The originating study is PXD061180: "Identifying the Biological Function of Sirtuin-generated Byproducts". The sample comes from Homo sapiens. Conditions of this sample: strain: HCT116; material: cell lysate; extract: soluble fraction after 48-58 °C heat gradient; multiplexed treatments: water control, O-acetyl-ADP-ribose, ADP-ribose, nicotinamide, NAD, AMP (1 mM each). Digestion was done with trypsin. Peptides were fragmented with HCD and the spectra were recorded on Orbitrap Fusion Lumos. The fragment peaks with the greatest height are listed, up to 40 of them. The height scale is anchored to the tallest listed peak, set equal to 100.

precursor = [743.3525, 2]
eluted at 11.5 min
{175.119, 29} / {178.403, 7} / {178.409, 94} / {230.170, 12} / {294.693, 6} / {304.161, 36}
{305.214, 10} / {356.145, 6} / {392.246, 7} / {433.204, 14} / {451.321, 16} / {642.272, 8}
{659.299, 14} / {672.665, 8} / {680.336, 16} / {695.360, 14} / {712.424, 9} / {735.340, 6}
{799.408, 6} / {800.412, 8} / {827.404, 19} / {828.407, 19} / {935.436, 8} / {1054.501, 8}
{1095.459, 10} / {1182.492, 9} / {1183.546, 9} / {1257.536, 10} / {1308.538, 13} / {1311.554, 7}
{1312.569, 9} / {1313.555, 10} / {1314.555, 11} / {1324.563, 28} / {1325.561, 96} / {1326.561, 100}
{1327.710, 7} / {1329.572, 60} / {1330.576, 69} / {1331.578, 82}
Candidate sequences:
1. [TMTpro]-SC[Carbamidomethyl]QFPEEER (confidence 99%)
Formula: C56[13C]7H97N15[15N]2O22S
Matched intensity: 19%
Bonds covered: 6 of 8
From protein: Tumor necrosis factor receptor superfamily member 18 (TNFRSF18, Q9Y5U5)
Protein positions: 217-225
Taxon: Homo sapiens
Measured neutral mass: 1484.690 Da
Stretches of unproven order: C2-Q3, P5-E6
Assigned peaks:
m/z 175.119: y1
m/z 304.161: y2
m/z 305.214: intact tag
m/z 392.246: b1
m/z 433.204: y3
m/z 642.272: y5-NH3
m/z 659.299: y5
m/z 680.336: b3
m/z 799.408: a4
m/z 827.404: b4
m/z 828.407: b4 isotope